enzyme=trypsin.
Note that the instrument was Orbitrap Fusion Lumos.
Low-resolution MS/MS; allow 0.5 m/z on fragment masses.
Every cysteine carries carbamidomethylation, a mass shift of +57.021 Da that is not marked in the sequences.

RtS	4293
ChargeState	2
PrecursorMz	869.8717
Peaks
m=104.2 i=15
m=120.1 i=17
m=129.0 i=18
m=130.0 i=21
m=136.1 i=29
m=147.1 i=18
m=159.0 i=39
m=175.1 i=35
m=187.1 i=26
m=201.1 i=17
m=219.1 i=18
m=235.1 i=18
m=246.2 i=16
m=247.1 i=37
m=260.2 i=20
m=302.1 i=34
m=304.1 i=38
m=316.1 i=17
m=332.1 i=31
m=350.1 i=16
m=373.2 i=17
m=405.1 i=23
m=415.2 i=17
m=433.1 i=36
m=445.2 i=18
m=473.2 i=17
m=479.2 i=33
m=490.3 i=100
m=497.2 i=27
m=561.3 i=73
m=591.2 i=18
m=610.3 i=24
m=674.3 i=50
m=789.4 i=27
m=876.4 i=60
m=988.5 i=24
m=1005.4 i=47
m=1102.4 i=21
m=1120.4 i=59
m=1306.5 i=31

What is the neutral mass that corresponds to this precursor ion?
1737.729 Da, the result of (m/z minus 1.00728) times 2.

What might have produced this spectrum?
MDGEWDESDIAPFAR
Confidence: 0.99

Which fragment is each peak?
490.3 → y4
561.3 → y5
876.4 → y8
1120.4 → y10
674.3 → y6
1005.4 → y9
159.0 → Imm-W
304.1 → b3
247.1 → b2
433.1 → b4
175.1 → y1
1306.5 → y11
789.4 → y7
988.5 → y9-17
405.1 → a4
1102.4 → y10-18
219.1 → a2
591.2 → a5
415.2 → b4-18
473.2 → y4-17
120.1 → Imm-F
246.2 → y2

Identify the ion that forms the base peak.
m/z 490.3 is identified as y4, representing the last 4 residues (PFAR), charge 1+.